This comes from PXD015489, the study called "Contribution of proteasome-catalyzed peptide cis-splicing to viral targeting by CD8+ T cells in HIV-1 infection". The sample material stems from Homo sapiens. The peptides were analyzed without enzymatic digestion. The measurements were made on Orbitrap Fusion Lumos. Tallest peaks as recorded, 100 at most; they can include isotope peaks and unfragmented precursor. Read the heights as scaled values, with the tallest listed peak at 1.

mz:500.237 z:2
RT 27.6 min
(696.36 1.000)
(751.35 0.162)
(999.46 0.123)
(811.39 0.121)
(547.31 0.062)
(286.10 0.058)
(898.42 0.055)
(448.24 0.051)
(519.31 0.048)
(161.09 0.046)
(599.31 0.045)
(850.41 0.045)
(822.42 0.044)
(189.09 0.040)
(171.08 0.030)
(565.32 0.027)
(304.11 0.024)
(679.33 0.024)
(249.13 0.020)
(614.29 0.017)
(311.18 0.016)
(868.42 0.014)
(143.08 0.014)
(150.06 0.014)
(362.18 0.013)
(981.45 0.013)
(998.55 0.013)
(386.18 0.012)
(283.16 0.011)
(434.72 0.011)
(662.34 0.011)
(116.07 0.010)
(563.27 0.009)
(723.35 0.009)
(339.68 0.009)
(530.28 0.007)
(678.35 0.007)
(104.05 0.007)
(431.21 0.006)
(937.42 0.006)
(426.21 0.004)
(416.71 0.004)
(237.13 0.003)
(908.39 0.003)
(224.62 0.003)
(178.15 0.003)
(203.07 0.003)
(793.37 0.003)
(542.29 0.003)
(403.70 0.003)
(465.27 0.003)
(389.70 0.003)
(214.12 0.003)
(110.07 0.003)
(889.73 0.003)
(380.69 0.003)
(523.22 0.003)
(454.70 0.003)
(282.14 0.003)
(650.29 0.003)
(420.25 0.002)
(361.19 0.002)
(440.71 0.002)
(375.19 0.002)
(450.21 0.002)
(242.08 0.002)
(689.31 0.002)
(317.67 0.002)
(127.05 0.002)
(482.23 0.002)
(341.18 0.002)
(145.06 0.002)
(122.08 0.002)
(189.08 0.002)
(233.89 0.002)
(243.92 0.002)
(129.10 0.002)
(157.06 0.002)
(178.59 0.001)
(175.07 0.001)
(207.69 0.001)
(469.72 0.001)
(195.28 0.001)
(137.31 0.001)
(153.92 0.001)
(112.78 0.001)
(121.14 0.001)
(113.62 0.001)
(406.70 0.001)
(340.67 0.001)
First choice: TSDPGRHVM
Est. probability: 99%
Not ruled out: none
Matched intensity: 87%; Cleavages seen: 8 of 8; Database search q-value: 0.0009; Protein match: Regulator of microtubule dynamics protein 3 (RMDN3, Q96TC7); Position in protein: 56-64; Precursor neutral mass: 998.459 Da
Peak identities: immonium M (104.05), immonium H (110.07), y1 (150.06), a2 (161.09), b2-H2O (171.08), internal-SD-CO (175.07), b2 (189.09), internal-SD (203.07), internal-HV (237.13), y2 (249.13), b3-H2O (286.10), b3 (304.11), internal-PGR (311.18), y3 (386.18), b8-H2O++ (416.71), internal-DPGR (426.21), y8-H2O++ (440.71), internal-PGRH (448.24), y4 (542.29), internal-PGRHV (547.31), y5 (599.31), b6 (614.29), y6-NH3 (679.33), y6 (696.36), a7 (723.35), b7 (751.35), y7-H2O (793.37), y7 (811.39), a8 (822.42), b8 (850.41), y8 (898.42), p (999.46)